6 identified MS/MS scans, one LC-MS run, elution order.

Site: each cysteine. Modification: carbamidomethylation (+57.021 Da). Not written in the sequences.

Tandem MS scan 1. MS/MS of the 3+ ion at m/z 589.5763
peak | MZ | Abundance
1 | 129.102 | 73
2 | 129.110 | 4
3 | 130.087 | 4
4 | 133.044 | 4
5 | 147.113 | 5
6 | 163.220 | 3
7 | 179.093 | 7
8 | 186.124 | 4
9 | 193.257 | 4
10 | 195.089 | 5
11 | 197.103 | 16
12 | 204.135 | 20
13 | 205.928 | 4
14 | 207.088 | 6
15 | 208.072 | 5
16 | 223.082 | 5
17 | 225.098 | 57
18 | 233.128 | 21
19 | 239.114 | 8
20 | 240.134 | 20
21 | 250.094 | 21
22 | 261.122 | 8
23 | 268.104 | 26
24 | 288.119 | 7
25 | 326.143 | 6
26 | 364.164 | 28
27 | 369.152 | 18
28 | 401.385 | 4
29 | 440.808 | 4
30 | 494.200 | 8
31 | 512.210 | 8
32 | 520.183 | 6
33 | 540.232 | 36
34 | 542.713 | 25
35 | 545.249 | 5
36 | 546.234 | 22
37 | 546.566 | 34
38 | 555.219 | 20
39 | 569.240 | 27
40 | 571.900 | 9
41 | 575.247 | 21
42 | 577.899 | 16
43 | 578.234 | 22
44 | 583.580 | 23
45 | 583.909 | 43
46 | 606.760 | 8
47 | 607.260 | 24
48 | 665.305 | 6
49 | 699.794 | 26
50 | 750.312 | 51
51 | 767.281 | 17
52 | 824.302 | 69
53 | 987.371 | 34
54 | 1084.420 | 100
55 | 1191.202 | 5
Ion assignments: y1 +K 147.113, y2 +G 204.135, y3 +C 364.164, y5 +NE 607.260, y6 +C 767.281, y7 +G 824.302, y8 +Y 987.371, y9 +P 1084.420, y9^2+ 542.713, y10^2+ +K 606.760, y12^2+ +GE 699.794, y13^2+ +T 750.312, y14^3+ +H 546.234, b2 +[Carbamyl]-SH 268.104, b3 +T 369.152, b5 +GE 555.219, y1-H2O 129.102, y1-NH3 130.087, y2-H2O 186.124, b2-H2O 250.094, b6-H2O 665.305, parent-H2O^3+ 583.580, parent-NH3^3+ 583.909, internal PY-CO 233.128, internal HT 239.114, internal PY 261.122, internal TGE 288.119, immonium C(cam) 133.044, y14^3+ iso1 546.566
Best candidate: [Carbamyl]-SHTGEKPYGCNECGK (strong)
Elemental formula: C70H107N23O27S2; Stretches of unproven order: G4-E5, N11-E12

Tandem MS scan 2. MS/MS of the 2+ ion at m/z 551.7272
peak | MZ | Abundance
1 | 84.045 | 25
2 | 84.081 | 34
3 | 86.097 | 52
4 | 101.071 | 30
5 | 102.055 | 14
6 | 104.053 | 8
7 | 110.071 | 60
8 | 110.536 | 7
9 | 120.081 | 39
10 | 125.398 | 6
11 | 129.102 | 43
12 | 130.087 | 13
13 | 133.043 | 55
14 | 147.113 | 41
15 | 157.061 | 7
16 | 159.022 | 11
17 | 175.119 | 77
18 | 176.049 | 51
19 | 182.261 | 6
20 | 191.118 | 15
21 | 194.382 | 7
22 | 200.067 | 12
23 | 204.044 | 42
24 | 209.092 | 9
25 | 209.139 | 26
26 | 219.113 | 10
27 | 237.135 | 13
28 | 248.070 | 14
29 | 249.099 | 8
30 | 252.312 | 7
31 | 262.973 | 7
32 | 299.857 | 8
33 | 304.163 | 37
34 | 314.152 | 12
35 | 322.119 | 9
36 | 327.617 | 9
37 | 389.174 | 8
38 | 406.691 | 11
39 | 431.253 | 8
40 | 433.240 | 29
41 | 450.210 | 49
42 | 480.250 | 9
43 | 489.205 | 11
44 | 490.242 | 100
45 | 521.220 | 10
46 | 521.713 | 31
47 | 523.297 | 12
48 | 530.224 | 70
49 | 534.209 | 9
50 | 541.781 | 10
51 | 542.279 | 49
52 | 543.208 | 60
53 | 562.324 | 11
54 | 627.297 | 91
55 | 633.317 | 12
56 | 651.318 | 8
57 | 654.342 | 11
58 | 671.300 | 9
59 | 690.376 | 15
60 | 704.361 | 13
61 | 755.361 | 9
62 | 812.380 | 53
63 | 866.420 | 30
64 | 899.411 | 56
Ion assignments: y1 +R 175.119, y2 +E 304.163, y3 +W 490.242, y4 +H 627.297, y4^2+ 314.152, y5 +Q 755.361, y6 +G 812.380, y6^2+ 406.691, y7 +S 899.411, y7^2+ 450.210, b1 +[Carbamyl]-C 204.044, a1 176.049, parent-NH3^2+ 543.208, immonium E-H2O 84.045, immonium Q 101.071, immonium E 102.055, immonium H 110.071, immonium C(cam) 133.043
Best candidate: [Carbamyl]-CSGQHWER (very strong)
Elemental formula: C44H63N17O15S; From protein: Stromal cell-derived factor 2-like protein 1 (SDF2L1, Q9HCN8); Stretches of unproven order: none

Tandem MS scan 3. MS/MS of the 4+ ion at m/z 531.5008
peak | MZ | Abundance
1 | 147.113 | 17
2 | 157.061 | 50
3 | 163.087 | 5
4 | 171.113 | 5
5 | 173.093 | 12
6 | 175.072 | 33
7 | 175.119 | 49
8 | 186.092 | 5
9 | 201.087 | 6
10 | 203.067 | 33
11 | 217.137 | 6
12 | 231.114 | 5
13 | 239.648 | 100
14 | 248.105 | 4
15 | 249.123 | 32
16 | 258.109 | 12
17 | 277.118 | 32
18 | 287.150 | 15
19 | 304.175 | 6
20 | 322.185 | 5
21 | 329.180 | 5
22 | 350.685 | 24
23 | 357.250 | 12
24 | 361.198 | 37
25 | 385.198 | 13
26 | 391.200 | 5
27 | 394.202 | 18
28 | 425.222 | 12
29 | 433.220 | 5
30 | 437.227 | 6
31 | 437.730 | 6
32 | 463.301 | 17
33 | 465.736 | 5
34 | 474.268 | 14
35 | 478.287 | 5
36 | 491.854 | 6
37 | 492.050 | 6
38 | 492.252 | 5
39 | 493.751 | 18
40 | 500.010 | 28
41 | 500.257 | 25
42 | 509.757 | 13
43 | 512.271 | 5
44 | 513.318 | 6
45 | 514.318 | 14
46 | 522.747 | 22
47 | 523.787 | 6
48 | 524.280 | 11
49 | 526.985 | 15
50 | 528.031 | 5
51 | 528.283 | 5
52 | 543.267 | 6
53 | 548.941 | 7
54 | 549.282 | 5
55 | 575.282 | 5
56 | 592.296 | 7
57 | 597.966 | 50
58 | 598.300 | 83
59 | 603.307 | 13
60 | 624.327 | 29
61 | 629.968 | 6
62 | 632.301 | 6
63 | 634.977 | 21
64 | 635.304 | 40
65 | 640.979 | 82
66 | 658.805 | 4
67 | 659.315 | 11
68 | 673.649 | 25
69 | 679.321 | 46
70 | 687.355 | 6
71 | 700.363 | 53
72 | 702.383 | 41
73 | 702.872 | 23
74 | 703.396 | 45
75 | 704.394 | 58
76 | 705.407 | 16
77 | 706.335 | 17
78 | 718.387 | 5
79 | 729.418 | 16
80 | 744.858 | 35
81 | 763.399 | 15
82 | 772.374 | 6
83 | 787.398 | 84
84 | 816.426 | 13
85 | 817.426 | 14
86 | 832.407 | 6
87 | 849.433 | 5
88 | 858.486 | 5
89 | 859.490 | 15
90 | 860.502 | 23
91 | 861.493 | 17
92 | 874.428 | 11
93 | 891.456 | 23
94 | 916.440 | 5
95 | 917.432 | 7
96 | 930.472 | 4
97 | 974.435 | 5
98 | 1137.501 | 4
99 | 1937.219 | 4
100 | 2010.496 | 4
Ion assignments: y1 +R 175.119, y3 +FR 478.287, y3^2+ 239.648, y6 +QQD 849.433, y6^2+ 425.222, y7^2+ +H 493.751, y8^2+ +Y 575.282, y9^2+ +N 632.301, y11^2+ +PQ 744.858, y12^3+ +R 548.941, y13^3+ +F 597.966, y14^3+ +E 640.979, y15^3+ +D 679.321, b2 +SD 203.067, b8 974.435, b9 +Y 1137.501, y6-NH3 832.407, a2 175.072, internal EFR 433.220, y13^3+ iso1 598.300
Best candidate: SDEFRPQNYHQQDFRR (very strong)
Elemental formula: C91H131N31O29; From protein: Chromodomain-helicase-DNA-binding protein 2 (CHD2, O14647); Stretches of unproven order: P6-Q7, Q11-D13, F14-R15

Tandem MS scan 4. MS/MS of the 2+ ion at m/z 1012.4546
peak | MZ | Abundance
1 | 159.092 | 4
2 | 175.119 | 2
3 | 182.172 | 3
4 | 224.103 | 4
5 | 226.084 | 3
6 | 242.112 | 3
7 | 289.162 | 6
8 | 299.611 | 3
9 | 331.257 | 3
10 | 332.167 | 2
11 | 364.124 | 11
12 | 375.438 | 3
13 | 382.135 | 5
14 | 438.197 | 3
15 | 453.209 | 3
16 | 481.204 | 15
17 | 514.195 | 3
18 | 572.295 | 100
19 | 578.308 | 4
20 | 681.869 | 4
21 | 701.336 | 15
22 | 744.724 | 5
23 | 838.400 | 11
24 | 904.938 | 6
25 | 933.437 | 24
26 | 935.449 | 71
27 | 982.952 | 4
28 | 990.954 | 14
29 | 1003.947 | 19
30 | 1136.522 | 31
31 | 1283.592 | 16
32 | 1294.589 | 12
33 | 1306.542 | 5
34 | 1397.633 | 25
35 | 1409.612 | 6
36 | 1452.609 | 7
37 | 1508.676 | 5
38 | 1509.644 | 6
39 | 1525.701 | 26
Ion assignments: y1 +R 175.119, y2 +N 289.162, y4 +PW 572.295, y5 +E 701.336, y6 +H 838.400, y7 +P 935.449, y9 +SN 1136.522, y10 +F 1283.592, y11 +N 1397.633, y12 +Q 1525.701, y16^2+ 933.437, b13 1452.609, y12-NH3 1508.676, b4-H2O 382.135, b5-H2O 481.204, b12-NH3 1306.542, parent-NH3^2+ 1003.947, internal GPS-H2O 224.103, internal GPS 242.112, immonium W 159.092
Best candidate: [Carbamyl]-DGPSVQNFSNPHEPWNR (very strong)
Elemental formula: C87H122N28O29; From protein: Autism susceptibility gene 2 protein (AUTS2, Q8WXX7); Stretches of unproven order: G2-V5, S9-N10, P14-W15

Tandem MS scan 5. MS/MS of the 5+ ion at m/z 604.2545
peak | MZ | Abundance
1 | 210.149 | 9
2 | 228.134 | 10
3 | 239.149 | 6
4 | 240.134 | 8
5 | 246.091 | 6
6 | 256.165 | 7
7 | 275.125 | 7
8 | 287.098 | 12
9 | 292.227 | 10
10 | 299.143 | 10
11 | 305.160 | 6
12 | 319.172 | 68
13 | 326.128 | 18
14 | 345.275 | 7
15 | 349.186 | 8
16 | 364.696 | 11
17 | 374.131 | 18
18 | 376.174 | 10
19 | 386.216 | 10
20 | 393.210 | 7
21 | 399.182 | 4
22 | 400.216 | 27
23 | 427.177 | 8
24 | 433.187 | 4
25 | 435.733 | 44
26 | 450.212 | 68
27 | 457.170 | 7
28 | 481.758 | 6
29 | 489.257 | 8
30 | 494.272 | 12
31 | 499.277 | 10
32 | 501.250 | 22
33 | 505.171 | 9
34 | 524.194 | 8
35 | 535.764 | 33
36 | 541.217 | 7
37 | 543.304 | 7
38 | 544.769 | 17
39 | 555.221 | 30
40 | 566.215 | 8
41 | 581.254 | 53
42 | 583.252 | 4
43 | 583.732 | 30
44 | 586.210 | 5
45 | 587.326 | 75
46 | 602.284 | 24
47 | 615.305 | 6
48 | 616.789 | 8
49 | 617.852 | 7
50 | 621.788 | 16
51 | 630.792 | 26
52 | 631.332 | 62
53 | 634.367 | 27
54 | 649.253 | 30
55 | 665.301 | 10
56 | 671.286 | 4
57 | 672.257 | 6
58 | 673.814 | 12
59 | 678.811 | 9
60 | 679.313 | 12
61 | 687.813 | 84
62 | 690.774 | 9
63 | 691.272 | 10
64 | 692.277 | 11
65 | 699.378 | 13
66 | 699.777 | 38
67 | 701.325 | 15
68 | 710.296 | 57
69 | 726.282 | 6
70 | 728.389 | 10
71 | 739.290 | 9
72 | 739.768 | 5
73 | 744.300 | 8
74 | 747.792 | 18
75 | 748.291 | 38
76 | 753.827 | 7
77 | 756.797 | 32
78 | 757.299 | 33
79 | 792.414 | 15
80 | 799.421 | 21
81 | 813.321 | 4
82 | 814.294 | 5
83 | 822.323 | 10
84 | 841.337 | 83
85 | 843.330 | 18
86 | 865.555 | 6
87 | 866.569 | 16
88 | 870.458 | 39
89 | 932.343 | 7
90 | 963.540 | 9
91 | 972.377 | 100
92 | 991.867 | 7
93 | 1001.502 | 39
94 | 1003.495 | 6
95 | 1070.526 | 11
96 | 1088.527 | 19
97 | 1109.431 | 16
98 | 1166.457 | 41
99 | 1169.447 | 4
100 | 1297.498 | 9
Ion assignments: y3 +GSR 319.172, y4 +M 450.212, y5 +M 581.254, y6 +E 710.296, y7 +M 841.337, y8 +M 972.377, y9 +H 1109.431, y9^2+ 555.221, y10 +G 1166.457, y10^2+ 583.732, y11 +M 1297.498, y11^2+ 649.253, y12^2+ +T 699.777, y13^2+ +N 756.797, y14^2+ +M 822.323, b3 +AAL 256.165, b5 +TH 494.272, b6 +H 631.332, b7 +P 728.389, b7^2+ 364.696, b8 +A 799.421, b8^2+ 400.216, b9 +A 870.458, b9^2+ 435.733, b10 +M 1001.502, b10^2+ 501.250, b11 +S 1088.527, b11^2+ 544.769, b12^2+ +N[Deamidated] 602.284, b13^2+ +G 630.792, b14^2+ +N 687.813, y4-NH3 433.187, y12-H2O^2+ 690.774, y13-H2O^2+ 747.792, y13-NH3^2+ 748.291, b11-H2O 1070.526, b11-H2O^2+ 535.764, b13-H2O^2+ 621.788, b14-H2O^2+ 678.811, internal PAA 240.134, internal NM 246.091, internal HH 275.125, internal N[Deamidated]GN 287.098, internal MGH 326.128, internal SN[Deamidated]GN 374.131, internal THH 376.174, internal TMGH 427.177, internal MGHM 457.170, internal LTHH 489.257, b14-H2O^2+ iso1 679.313, y12-H2O^2+ iso1 691.272, y13^2+ iso1 757.299
Best candidate: AALTHHPAAMSN[Deamidated]GNMNTMGHMMEMMGSR (very strong)
Elemental formula: C119H193N39O39S7; From protein: Cyclic AMP-responsive element-binding protein 5 (CREB5, Q02930); Stretches of unproven order: A1-L3, T4-H5, G26-R28

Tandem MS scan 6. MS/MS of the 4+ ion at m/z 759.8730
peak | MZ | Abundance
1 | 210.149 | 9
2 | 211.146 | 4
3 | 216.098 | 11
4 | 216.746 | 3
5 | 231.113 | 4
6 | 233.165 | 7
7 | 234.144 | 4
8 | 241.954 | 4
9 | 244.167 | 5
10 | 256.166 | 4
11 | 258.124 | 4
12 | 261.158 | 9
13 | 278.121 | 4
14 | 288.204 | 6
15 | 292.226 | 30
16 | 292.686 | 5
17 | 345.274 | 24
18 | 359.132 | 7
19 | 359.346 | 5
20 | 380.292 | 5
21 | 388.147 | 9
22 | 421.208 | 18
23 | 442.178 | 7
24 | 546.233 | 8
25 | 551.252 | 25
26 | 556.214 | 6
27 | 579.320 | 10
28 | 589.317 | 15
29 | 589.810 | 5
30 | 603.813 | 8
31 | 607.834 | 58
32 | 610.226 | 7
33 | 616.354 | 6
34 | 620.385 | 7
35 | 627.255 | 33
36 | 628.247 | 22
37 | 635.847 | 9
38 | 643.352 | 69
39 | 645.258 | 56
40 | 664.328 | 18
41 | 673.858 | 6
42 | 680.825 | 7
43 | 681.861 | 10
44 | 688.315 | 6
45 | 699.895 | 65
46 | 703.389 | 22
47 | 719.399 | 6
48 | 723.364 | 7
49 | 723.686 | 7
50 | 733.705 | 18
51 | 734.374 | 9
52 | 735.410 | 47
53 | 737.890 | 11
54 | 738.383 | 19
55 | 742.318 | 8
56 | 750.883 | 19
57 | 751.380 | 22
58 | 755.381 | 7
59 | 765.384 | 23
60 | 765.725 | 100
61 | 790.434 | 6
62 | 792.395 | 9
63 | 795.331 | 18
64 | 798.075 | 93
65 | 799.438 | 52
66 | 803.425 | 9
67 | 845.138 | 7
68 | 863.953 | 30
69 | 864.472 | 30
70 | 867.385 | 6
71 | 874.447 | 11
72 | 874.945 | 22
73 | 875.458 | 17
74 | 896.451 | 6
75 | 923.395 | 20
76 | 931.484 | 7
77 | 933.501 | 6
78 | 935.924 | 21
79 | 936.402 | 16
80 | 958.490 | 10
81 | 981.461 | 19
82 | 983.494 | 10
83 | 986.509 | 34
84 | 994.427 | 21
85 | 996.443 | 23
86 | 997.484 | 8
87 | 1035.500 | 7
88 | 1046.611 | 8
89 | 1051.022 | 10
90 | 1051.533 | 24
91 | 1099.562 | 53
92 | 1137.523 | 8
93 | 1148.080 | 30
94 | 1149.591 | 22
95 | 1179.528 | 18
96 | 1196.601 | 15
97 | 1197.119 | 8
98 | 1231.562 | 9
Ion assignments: y2 +PK 244.167, y11^2+ 579.320, y12^2+ +G 607.834, y13^2+ +A 643.352, y14^2+ +L 699.895, y15^2+ +A 735.410, y16^2+ +Q 799.438, y17^2+ +E 863.953, y20^2+ +GGM 986.509, y21^2+ +E 1051.022, y22^2+ +P 1099.562, y23^2+ +P 1148.080, y23^3+ 765.725, y24^2+ +P 1196.601, y24^3+ 798.075, b2 +SQ 216.098, b4 +GD 388.147, b6 +WA 645.258, b7 +P 742.318, b12 1179.528, y16-H2O^2+ 790.434, b5-H2O 556.214, b6-H2O 627.255, b6-NH3 628.247, parent-H2O^4+ 755.381, internal ALA 256.166, internal WA 258.124, internal GDW 359.132, internal PPPE 421.208
Best candidate: SQGDWAPPPEGGMEQALAGASSGRELGRPK (very strong)
Elemental formula: C128H202N40O44S; From protein: Zinc finger protein 263 (ZNF263, O14978); Stretches of unproven order: S1-Q2, G3-D4, W5-A6, A20-R28, P29-K30

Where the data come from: This sample is of Homo sapiens origin. The sample: strain: U2OS; treatment: untreated; time: 0 h; extract: His10-SUMO-2 conjugate purification (denaturing). Proteolysis: trypsin. Fragmentation mode: HCD.